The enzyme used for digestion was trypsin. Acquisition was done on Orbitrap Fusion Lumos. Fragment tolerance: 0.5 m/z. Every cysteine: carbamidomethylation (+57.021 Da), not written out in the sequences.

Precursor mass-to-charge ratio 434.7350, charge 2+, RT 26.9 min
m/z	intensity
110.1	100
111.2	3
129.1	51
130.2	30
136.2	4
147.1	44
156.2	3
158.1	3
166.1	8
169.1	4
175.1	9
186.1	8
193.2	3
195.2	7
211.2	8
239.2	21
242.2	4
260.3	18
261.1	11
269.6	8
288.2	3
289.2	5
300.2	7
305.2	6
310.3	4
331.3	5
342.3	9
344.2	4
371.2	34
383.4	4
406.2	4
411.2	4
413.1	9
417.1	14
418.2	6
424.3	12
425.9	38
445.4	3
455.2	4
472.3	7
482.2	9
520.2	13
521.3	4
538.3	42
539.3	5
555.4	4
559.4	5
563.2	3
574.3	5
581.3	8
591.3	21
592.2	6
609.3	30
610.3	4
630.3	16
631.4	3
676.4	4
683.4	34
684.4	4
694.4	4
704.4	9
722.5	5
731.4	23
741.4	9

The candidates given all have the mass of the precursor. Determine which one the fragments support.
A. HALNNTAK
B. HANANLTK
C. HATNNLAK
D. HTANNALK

Select D (HTANNALK).

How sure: 99%
Ions assigned:
y(1)-H2O 129.1
y(1) 147.1
b(5) 538.3
p-H2O^2+ 425.9
b(6) 609.3
y(7) 731.4
b(2) 239.2
b(6)-H2O 591.3
y(2) 260.3
y(6) 630.3
b(5)-H2O 520.2
b(4) 424.3
b(7)-H2O 704.4
a(6) 581.3
a(2) 211.2
b(7) 722.5
b(5) isotope 539.3
y(5) 559.4
y(3) 331.3
b(6) isotope 610.3
b(4)-H2O 406.2
b(3) 310.3
y(2)-H2O 242.2
a(7) 694.4
y(4) 445.4
y(6) isotope 631.4